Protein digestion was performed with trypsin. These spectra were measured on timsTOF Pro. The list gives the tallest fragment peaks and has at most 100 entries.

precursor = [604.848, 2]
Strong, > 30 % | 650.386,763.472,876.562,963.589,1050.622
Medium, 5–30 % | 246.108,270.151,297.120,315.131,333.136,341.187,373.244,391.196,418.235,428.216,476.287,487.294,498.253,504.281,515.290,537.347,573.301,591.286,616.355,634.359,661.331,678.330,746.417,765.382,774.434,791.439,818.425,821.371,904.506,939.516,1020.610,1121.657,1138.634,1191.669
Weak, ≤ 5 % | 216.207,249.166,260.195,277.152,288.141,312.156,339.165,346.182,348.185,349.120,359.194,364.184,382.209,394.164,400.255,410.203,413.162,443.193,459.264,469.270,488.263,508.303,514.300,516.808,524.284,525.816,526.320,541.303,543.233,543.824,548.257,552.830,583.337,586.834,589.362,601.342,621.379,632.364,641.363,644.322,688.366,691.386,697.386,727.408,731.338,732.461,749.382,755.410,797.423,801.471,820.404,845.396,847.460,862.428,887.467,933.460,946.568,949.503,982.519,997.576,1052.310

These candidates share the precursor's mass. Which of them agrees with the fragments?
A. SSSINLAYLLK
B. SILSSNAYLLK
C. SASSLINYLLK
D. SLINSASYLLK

Chosen: C (SASSLINYLLK).

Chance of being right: 99%
Peak annotations:
  260.195 y2
  650.386 y5
  763.472 y6
  876.562 y7
  963.589 y8
  1050.622 y9
  525.816 y9++
  1121.657 y10
  246.108 b3
  333.136 b4
  949.503 b9
  946.568 y8-NH3
  516.808 y9-H2O++
  315.131 b4-H2O
  428.216 b5-H2O
  541.303 b6-H2O
  359.194 internal ASSL
  391.196 internal INY
  504.281 internal LINY